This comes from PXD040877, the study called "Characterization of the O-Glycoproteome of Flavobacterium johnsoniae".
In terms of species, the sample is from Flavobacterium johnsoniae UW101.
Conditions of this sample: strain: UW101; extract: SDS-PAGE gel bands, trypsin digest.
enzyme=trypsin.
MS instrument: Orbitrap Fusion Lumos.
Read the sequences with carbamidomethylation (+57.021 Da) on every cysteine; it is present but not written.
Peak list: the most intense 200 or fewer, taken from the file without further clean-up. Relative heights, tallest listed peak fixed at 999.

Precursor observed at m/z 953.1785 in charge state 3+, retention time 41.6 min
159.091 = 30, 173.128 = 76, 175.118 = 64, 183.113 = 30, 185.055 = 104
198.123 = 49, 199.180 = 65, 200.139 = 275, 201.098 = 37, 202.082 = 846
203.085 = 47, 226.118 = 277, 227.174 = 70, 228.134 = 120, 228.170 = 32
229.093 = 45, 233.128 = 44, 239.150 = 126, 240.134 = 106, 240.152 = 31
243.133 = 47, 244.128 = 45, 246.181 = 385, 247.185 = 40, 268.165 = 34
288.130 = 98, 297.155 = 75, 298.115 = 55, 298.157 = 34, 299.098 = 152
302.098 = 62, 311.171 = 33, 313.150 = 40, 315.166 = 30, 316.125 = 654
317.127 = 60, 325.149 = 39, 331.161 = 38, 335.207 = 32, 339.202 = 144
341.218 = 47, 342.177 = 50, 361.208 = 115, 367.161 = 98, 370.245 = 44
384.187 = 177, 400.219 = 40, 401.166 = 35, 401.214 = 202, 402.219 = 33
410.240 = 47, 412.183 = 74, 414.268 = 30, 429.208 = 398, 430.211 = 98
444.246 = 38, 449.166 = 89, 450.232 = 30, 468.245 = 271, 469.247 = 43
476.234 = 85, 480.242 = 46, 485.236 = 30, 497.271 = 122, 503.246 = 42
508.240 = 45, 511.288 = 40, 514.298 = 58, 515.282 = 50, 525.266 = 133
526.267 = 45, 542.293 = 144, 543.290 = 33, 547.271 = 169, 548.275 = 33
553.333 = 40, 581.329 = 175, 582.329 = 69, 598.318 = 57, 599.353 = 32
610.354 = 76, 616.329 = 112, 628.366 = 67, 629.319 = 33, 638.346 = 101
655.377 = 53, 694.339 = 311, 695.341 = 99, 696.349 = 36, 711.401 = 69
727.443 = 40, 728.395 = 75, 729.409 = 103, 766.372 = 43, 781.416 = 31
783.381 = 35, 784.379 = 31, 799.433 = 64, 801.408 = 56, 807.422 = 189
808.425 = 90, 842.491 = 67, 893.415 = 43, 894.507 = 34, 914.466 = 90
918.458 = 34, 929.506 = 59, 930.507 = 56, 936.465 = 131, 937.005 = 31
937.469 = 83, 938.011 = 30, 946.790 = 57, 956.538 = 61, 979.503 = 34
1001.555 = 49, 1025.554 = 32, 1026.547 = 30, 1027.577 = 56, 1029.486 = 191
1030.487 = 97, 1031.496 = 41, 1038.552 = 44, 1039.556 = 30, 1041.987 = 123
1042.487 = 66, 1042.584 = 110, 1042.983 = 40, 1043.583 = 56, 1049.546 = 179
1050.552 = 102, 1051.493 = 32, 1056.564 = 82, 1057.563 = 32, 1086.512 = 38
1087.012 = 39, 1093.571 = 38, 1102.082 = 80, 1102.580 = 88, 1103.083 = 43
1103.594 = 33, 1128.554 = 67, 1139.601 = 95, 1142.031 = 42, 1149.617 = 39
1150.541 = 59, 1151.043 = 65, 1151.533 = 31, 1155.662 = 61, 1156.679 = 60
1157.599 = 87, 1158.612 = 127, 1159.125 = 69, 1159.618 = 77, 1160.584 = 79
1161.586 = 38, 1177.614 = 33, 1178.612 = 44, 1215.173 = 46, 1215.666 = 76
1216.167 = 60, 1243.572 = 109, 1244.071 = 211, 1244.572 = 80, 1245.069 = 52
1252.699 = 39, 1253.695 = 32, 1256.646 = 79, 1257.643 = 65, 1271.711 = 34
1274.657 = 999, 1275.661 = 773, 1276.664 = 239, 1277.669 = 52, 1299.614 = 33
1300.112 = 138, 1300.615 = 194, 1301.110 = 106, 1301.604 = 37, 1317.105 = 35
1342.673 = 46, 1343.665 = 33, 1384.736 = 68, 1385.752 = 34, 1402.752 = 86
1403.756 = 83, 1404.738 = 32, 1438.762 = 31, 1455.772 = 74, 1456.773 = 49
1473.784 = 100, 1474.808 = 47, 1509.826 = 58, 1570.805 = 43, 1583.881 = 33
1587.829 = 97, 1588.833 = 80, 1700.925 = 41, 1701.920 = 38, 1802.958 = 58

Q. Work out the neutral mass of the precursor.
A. Computed: 2856.514 Da. Method: (m/z − 1.00728) × 3.

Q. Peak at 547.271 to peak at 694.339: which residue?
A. Measured gap 147.068 versus residue mass 147.068: a match to phenylalanine (F).

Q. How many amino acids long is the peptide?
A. The peptide is 26 residues long.

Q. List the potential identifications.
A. SNNILLSDKATINAKPQLEIFADDVK, 99%

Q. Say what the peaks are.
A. 185.055 b2-NH3, 198.123 PQ-CO internal, 199.180 IL-CO internal, 200.139 KA internal, 201.098 NN-CO internal, 202.082 b2, 203.085 b2 isotope, 226.118 PQ internal, 227.174 IL internal, 228.134 NI internal, 228.170 y2-H2O, 229.093 NN internal, 243.133 LE internal, 244.128 DK internal, 246.181 y2, 247.185 y2 isotope, 288.130 a3, 298.115 b3-H2O, 299.098 b3-NH3, 302.098 ADD internal, 313.150 SDK-H2O internal, 315.166 DKA internal, 316.125 b3, 317.127 b3 isotope, 331.161 SDK internal, 339.202 PQL internal, 341.218 NIL internal, 342.177 NNI internal, 361.208 y3, 400.219 ATIN internal, 401.166 ADDV internal, 401.214 a4, 402.219 a4 isotope, 412.183 b4-NH3, 414.268 KATI internal, 429.208 b4, 430.211 b4 isotope, 444.246 LSDK internal, 449.166 FADD internal, 468.245 PQLE internal, 469.247 PQLE internal isotope, 476.234 y4, 514.298 a5, 525.266 b5-NH3, 526.267 b5-NH3 isotope, 542.293 b5, 547.271 y5, 548.275 y5 isotope, 581.329 PQLEI internal, 582.329 PQLEI internal isotope, 629.319 y11-NH3++, 638.346 b6-NH3, 655.377 b6, 694.339 y6, 695.341 y6 isotope, 696.349 y6 2nd isotope, 728.395 b14++, 807.422 y7, 808.425 y7 isotope, 918.458 y8-H2O, 936.465 y8, 937.005 y17++, 937.469 y8 isotope, 1038.552 b10-H2O, 1039.556 b10-H2O isotope, 1049.546 y9, 1050.552 y9 isotope, 1056.564 b10, 1057.563 b10 isotope, 1093.571 y20-NH3++, 1102.082 y20++, 1102.580 y20++ isotope, 1103.083 y20++ 2nd isotope, 1103.594 y20++ 3rd isotope, 1139.601 b11-H2O, 1149.617 y21-H2O++, 1158.612 y21++, 1160.584 y10-NH3, 1161.586 y10-NH3 isotope, 1177.614 y10, 1178.612 y10 isotope, 1215.173 y22++, 1215.666 y22++ isotope, 1216.167 y22++ 2nd isotope, 1252.699 b12-H2O, 1253.695 b12-H2O isotope, 1256.646 y11-H2O, 1257.643 y11-H2O isotope, 1271.711 y23++, 1274.657 y11, 1275.661 y11 isotope, 1276.664 y11 2nd isotope, 1277.669 y11 3rd isotope, 1384.736 b13, 1402.752 y12, 1403.756 y12 isotope, 1438.762 b14-NH3, 1455.772 b14, 1456.773 b14 isotope, 1473.784 y13, 1570.805 y14-NH3, 1583.881 b15, 1587.829 y14, 1588.833 y14 isotope, 1700.925 y15, 1701.920 y15 isotope

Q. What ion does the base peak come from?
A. Ion y11 is the peak at m/z 1274.657: the last 11 residues (PQLEIFADDVK), charge 1+.

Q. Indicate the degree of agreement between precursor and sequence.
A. -3.4 ppm, based on a calculated m/z of 953.1817.

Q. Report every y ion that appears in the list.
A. y2, y3, y4, y5, y6, y7, y8, y9, y10, y11, y12, y13, y14, y15, y17, y20, y21, y22 and y23.